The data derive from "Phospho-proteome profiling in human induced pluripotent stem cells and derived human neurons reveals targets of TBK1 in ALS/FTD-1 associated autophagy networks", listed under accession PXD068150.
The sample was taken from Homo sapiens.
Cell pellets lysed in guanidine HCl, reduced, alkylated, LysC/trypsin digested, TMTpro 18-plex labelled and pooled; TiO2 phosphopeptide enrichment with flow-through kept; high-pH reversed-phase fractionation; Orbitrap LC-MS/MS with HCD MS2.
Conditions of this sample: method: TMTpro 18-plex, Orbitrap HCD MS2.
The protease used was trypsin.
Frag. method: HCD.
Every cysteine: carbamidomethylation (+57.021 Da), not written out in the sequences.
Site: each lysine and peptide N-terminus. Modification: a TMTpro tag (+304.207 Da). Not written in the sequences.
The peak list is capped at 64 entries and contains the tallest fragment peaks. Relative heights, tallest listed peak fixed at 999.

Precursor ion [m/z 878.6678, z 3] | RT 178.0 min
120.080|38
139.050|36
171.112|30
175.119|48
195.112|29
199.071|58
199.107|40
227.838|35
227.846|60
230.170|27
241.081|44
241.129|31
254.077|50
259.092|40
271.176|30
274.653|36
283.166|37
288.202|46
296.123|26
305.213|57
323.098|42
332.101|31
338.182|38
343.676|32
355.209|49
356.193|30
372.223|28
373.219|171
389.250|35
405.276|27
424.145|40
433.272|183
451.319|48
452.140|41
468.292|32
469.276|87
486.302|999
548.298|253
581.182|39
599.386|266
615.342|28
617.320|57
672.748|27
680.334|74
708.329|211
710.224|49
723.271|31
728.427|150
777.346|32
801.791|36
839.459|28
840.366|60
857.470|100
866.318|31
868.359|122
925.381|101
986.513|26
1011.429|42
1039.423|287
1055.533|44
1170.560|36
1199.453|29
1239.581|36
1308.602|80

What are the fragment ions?
internal PT-CO = 171.112; internal PT = 199.107; internal EE-H2O = 241.081; internal EE = 259.092; y2-NH3 = 271.176; y2 = 288.202; tag ion = 305.213; internal CGN = 332.101; internal PTR = 355.209; y3-NH3 = 372.223; y3 = 389.250; a1 = 405.276; b1 = 433.272; y4-H2O = 468.292; y4-NH3 = 469.276; y4 = 486.302; b2 = 548.298; y5 = 599.386; a3 = 680.334; b3 = 708.329; y6 = 728.427; y7-H2O = 839.459; a4 = 840.366; y7 = 857.470; b4 = 868.359; b5 = 925.381; y8 = 986.513; a6 = 1011.429; b6 = 1039.423; y9-H3PO4 = 1055.533; y10-H3PO4 = 1170.560; b7 = 1199.453

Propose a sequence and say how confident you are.
#1 QDCCGNCS(+79.97)DS(+79.97)EEELPTRL	almost certain, 99%

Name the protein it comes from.
G protein-coupled receptor kinase 6 (GRK6, P43250), residues 559 to 576.

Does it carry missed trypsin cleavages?
The sequence shows 1: after R17.